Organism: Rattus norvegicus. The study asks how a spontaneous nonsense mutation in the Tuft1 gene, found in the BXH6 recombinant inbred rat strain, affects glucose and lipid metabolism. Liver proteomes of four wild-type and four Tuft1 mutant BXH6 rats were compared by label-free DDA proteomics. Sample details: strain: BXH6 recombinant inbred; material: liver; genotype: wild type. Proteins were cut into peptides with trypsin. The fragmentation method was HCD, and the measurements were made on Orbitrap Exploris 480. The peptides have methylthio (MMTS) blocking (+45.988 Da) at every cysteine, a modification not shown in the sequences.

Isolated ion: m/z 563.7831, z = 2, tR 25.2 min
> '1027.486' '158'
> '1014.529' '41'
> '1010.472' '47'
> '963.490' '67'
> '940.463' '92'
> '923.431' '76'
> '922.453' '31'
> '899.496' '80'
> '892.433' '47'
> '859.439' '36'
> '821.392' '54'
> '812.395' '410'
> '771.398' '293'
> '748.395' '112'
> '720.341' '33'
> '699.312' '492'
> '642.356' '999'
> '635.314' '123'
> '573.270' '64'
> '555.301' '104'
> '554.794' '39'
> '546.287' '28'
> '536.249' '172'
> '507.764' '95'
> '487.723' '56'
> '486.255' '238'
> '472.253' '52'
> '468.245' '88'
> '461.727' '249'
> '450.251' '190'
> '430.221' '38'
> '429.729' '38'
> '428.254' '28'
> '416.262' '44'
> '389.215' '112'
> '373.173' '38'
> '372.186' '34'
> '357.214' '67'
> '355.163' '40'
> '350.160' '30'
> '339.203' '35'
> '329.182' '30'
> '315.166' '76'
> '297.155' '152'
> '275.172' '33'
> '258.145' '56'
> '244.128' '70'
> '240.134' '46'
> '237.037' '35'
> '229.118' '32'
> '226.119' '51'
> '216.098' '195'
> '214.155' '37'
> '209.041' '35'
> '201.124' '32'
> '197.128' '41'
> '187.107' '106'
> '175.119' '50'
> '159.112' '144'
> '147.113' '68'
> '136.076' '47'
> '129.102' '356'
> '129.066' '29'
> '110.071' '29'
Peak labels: y1 +K 147.113; y2 +Q 275.172; y3 +N 389.215; y4 +M[Oxidation] 536.249; y5 +Y 699.312; y5^2 350.160; y6 +L 812.395; y7 +Q 940.463; y8 +S 1027.486; b2 +VS 187.107; b3 +Q 315.166; b4 +L 428.254; y1-18 129.102; y2-17 258.145; y3-17 372.186; y4-64 472.253; y5-64 635.314; y6-64 748.395; y7-17 923.431; y8-64 963.490; y8-17 1010.472; b3-18 297.155; b6-18 720.341; a2 159.112; int. SQL 329.182; immonium Y 136.076
Peptide call: VSQLYM[Oxidation]NQK
ID confidence: confident
Could also be: none in contention
Molecular formula: C48H79N13O16S; Precursor error: +2.5 ppm; Share of listed intensity explained: 46%; Bond coverage: 8 of 8; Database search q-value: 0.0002; Source protein: Glycogen phosphorylase, liver form (Pygl, P09811); Taxon: Rattus norvegicus; Neutral mass: 1125.552 Da
Further peaks fit a co-eluting peptide: LDKEPEIQR, charge 2, m/z 564.31; its peaks: y1 175.119; b2 229.118; b3 357.214; y3 416.262; b4 486.255; y5 642.356; y6 771.398; y7 899.496